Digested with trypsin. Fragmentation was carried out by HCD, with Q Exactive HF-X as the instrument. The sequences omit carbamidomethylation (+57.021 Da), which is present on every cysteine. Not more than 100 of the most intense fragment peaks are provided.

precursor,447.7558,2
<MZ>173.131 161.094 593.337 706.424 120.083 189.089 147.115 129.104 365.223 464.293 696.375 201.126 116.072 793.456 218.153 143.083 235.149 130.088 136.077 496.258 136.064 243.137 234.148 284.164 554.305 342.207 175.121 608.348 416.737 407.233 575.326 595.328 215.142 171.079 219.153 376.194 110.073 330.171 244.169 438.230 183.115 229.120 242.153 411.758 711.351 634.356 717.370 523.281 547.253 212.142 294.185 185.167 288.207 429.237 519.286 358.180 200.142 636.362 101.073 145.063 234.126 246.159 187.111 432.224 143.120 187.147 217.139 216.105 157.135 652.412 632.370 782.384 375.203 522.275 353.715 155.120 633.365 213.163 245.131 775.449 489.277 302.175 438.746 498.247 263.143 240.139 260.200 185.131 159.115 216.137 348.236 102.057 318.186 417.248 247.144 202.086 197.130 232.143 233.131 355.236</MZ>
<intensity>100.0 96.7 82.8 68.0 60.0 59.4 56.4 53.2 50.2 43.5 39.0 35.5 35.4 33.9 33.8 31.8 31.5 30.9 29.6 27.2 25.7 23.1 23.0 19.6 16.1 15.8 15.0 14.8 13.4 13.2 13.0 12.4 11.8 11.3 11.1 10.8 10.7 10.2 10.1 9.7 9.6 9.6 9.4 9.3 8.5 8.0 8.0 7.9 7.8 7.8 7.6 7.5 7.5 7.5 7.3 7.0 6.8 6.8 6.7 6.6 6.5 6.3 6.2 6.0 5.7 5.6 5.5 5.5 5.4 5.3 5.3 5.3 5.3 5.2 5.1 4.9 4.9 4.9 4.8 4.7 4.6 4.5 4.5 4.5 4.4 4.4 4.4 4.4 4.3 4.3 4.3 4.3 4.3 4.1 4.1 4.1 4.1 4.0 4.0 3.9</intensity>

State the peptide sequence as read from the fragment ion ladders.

The precursor's neutral mass is 893.497 Da, given m/z 447.7558 and charge 2+.

y-ion series, C-terminus onward, starting at 19.018 (water plus a proton):
y1 147.115: +128.097 = K
y2 218.153: +71.038 = A
y3 365.223: +147.070 = F
y4 464.293: +99.070 = V
y5 593.337: +129.044 = E
y6 706.424: +113.087 = L/I
y7 793.456: +87.032 = S
Going from the last y ion to the whole peptide (MH+): 101.05 = T

Beginning at a proton (1.007), read the b ions from the N-terminus:
b2 189.089: +188.082 = a gap (could be G + M, or S + T, in either order)
b3 302.175: +113.086 = L/I

Calculated mass 893.486 Da; matched peptide TSIEVFAK. The steps do not tell L from I, so the letters chosen there are not shown by the ladders.

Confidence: 0.99
Peak identities: y1 (147.115); y2 (218.153); y3 (365.223); y4 (464.293); y5 (593.337); y6 (706.424); y6²⁺ (353.715); y7 (793.456); b2 (189.089); b3 (302.175); y1-H2O (129.104); y1-NH3 (130.088); y2-H2O (200.142); y2-NH3 (201.126); y5-H2O (575.326); y7-H2O (775.449); b2-H2O (171.079); b3-H2O (284.164); a2 (161.094); parent-H2O²⁺ (438.746); int IE-CO (215.142); int EV (229.120); int IE (243.137); int VFA (318.186); int SIE (330.171); int IEV (342.207); int EVF-H2O (358.180); int EVF (376.194); int SIEV (429.237); int IEVF (489.277); imm. E (102.057); imm. F (120.083)